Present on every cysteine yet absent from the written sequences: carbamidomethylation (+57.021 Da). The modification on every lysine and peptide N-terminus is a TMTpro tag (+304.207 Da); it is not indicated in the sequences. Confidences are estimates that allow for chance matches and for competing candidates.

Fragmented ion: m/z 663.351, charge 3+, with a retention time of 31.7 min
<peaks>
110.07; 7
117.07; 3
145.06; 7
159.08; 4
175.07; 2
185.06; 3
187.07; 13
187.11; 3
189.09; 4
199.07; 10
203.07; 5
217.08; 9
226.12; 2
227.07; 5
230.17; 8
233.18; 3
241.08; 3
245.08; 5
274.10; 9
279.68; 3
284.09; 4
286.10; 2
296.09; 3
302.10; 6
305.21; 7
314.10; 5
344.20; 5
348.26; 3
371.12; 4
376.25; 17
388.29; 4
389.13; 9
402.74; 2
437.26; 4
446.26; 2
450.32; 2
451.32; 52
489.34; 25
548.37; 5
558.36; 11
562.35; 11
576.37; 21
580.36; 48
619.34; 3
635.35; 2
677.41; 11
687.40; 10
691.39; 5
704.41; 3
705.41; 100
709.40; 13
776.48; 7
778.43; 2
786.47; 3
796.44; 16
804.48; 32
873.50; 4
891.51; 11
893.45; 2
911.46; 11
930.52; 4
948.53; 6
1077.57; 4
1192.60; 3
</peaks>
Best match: ALSEVSGEDSEEK (confidence 0.99)
Modified residues: only the fixed ones | Calculated monoisotopic mass: 1987.0243 Da | Share of listed intensity explained: 89% | Backbone bonds with an ion: 12 of 12 | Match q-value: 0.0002 | Protein match: Volume-regulated anion channel subunit LRRC8C (LRRC8C, Q8TDW0) | Residues the ladder does not order: none
Assignments: 451.32: y1, 580.36: y2, 709.40: y3, 796.44: y4, 911.46: y5, 376.25: b1, 489.34: b2, 576.37: b3, 705.41: b4, 804.48: b5, 891.51: b6, 948.53: b7, 1077.57: b8, 1192.60: b9, 562.35: y2-H2O, 691.39: y3-H2O, 778.43: y4-H2O, 893.45: y5-H2O, 558.36: b3-H2O, 687.40: b4-H2O, 786.47: b5-H2O, 873.50: b6-H2O, 930.52: b7-H2O, 348.26: a1, 548.37: a3, 677.41: a4, 776.48: a5, 117.07: internal-SG-CO, 145.06: internal-SG, 159.08: internal-GE-CO, 175.07: internal-DS-CO, 185.06: internal-DS-H2O, 187.07: internal-GE, 187.11: internal-VS, 189.09: internal-SE-CO, 199.07: internal-SE-H2O, 203.07: internal-DS, 217.08: internal-SE, 227.07: internal-ED-H2O, 245.08: internal-ED, 274.10: internal-SGE, 284.09: internal-GED-H2O, 302.10: internal-GED, 389.13: internal-SGED, 305.21: whole tag

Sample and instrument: Organism of origin: Homo sapiens. The study extends TMTpro isobaric tagging to a 35-plex set by adding deuterium-containing reporter variants, normalising non-deuterated and deuterated channels as separate sub-plexes joined by a bridge channel. The approach was applied to compare protein expression between human cell lines and to a cysteine chemoproteomics experiment for compounds binding Pin1 cysteine-113. Digestion was done with trypsin. Precursor fragmentation: HCD.